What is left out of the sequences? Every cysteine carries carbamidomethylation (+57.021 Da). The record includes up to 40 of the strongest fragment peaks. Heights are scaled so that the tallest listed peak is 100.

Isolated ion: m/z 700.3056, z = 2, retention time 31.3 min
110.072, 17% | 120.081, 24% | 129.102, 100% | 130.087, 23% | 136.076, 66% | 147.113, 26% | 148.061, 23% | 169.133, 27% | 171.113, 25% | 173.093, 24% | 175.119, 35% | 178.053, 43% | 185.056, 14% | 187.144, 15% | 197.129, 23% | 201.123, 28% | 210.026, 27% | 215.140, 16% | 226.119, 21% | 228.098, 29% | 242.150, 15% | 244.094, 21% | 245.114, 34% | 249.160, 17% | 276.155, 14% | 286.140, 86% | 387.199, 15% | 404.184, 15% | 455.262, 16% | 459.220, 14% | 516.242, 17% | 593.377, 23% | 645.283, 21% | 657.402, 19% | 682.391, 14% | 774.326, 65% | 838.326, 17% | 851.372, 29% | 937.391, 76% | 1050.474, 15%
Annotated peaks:
136.076,immonium Y
148.061,y1
171.113,b2
286.140,b3
387.199,y3-CH4SO
516.242,y4-CH4SO
645.283,y5-CH4SO
774.326,y6-CH4SO
838.326,y6
937.391,y7-CH4SO
1050.474,y8-CH4SO
Best candidate: LGDLYEEEM[Oxidation]RE
ID confidence: possible, 40%
Next best: nothing close

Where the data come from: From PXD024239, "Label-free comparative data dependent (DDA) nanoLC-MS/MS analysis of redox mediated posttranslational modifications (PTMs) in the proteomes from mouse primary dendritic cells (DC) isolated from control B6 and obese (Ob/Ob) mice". The material is from Mus musculus. Cleavage enzyme: trypsin. What were the spectra measured on? Q Exactive HF.